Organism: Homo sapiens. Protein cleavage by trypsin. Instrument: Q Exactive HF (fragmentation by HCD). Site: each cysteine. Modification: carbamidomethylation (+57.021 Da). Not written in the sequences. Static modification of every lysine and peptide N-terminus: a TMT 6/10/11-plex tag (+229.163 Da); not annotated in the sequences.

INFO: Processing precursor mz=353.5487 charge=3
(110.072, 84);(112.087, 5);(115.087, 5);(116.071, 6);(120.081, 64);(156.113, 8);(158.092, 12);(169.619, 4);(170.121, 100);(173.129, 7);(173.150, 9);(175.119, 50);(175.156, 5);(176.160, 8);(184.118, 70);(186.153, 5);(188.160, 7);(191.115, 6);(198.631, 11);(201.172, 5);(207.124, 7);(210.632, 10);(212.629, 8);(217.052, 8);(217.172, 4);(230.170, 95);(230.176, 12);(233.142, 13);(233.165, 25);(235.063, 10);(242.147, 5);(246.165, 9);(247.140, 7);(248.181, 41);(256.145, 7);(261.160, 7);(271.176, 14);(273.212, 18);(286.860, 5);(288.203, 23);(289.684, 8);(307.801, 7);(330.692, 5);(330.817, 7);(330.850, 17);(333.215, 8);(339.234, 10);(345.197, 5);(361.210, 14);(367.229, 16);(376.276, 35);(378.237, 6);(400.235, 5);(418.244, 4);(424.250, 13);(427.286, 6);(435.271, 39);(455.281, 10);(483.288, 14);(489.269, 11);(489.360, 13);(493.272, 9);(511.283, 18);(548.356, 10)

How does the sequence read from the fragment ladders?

The precursor is at m/z 353.5487, its charge is 3+, and its neutral mass is 1057.624 Da.

From the C-terminus, the y series, with water plus one proton (19.018) as its origin:
y1 175.119: +156.101 = R
y2 288.203: +113.084 = L/I
y3 435.271: +147.068 = F
y4 548.356: +113.085 = L/I
Last y ion to MH+: 510.28 = unidentified residues

b ladder from the N-terminus, baseline proton = 1.007:
b1 367.229: +366.222 = H with the terminal +229.16
b2 424.250: +57.021 = G
b3 511.283: +87.033 = S

For the matched peptide, HGSLFLR, the calculated mass is 1057.624 Da. Telling L from I takes more than these masses.

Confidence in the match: 98%
What each peak is:
  110.072 immonium H
  112.087 immonium R-NH3
  120.081 immonium F
  158.092 y1-NH3
  175.119 y1
  184.118 b1(2+)
  212.629 b2(2+)
  230.170 tag ion
  233.165 int. LF-CO
  247.140 b3-H2O(2+)
  256.145 b3(2+)
  261.160 int. LF
  271.176 y2-NH3
  288.203 y2
  339.234 a1
  367.229 b1
  418.244 y3-NH3
  424.250 b2
  435.271 y3
  483.288 a3
  493.272 b3-H2O
  511.283 b3
  548.356 y4